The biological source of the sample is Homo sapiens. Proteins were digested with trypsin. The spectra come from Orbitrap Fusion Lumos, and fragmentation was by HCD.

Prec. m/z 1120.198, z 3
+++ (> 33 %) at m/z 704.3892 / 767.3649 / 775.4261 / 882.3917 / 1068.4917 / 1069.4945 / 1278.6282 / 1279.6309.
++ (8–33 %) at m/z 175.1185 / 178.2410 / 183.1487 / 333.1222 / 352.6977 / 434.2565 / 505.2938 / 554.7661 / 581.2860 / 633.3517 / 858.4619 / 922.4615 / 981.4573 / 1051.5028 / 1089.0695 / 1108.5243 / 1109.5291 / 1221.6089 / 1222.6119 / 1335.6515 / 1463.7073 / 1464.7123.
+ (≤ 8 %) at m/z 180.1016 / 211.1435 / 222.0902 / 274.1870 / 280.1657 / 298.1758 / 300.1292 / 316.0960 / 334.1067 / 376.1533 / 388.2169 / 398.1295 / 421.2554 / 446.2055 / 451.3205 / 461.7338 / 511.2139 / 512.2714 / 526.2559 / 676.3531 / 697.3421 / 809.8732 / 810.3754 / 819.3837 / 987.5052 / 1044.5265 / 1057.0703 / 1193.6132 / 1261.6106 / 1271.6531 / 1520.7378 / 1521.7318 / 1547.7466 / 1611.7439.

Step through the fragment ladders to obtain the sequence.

The precursor appears at m/z 1120.198 with charge 3+; its neutral mass is 3357.572 Da.

Stepping through the y ions from the C-terminus, beginning from water plus a proton (19.018):
y1 175.1185: +156.1007 = R
y2 274.1870: +99.0685 = V
y3 421.2554: +147.0684 = F
y4 581.2860: +160.0306 = C(+57.02)
y5 767.3649: +186.0789 = W
y6 882.3917: +115.0268 = D
y7 981.4573: +99.0656 = V
y8 1068.4917: +87.0344 = S
y10 1278.6282: +210.1365 = possibly L/I + P
y12 1463.7073: +185.0791 = possibly A + N, or G + Q
From the last y ion up to MH+: 1894.87 = a gap (residues unknown)

b series, reading in from the N-terminus, initial value a proton (1.007):
b1 434.2565: +433.2492 = E with the terminal +304.21
b2 505.2938: +71.0373 = A
b3 633.3517: +128.0579 = Q
b4 704.3892: +71.0375 = A
b5 775.4261: +71.0369 = A
b6 922.4615: +147.0354 = M(+15.99)
b7 1051.5028: +129.0413 = E
b8 1108.5243: +57.0215 = G
b9 1221.6089: +113.0846 = L/I
b10 1335.6515: +114.0426 = N
b12 1520.7378: +185.0863 = possibly A + N, or G + Q

The complement of y 1463.7073 lies 375.14 from b 1520.7378: a gap (residues unknown)

These steps get as far as [+304.2071]-EAQAAM[+15.9949]EGLN[185.0863 Da][375.14 Da][185.0791 Da][210.1365 Da]SVDWC[+57.0215]FVR, leaving the gaps open. Leu and Ile weigh the same, so both are written L.

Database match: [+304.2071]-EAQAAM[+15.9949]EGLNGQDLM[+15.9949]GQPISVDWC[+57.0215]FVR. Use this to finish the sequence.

185.0863 Da is GQ, whose residues add up to 185.080.
375.14 Da is DLM[+15.9949], whose residues add up to 375.146.
185.0791 Da is GQ, whose residues add up to 185.080.
210.1365 Da is PI, whose residues add up to 210.137.
Peptide mass: 3357.575 Da (calculated).

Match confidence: high
Identified fragments: 175.1185 is y1 | 183.1487 is PI-28 internal | 211.1435 is PI internal | 274.1870 is y2 | 280.1657 is PIS-18 internal | 298.1758 is PIS internal | 300.1292 is NGQ internal | 316.0960 is M[+15.9949]EG-18 internal | 333.1222 is M[+15.9949]GQ internal | 334.1067 is M[+15.9949]EG internal | 376.1533 is DLM[+15.9949] internal | 421.2554 is y3 | 434.2565 is b1 | 446.2055 is LM[+15.9949]GQ internal | 505.2938 is b2 | 512.2714 is PISVD internal | 581.2860 is y4 | 633.3517 is b3 | 704.3892 is b4 | 767.3649 is y5 | 775.4261 is b5 | 858.4619 is b6-64 | 882.3917 is y6 | 922.4615 is b6 | 981.4573 is y7 | 987.5052 is b7-64 | 1044.5265 is b8-64 | 1051.5028 is b7 | 1068.4917 is y8 | 1069.4945 is y18(2+) | 1108.5243 is b8 | 1109.5291 is b8 isotope | 1193.6132 is a9 | 1221.6089 is b9 | 1222.6119 is b9 isotope | 1261.6106 is y10-17 | 1271.6531 is b10-64 | 1278.6282 is y10 | 1279.6309 is y10 isotope | 1335.6515 is b10 | 1463.7073 is y12 | 1520.7378 is b12 | 1521.7318 is b12 isotope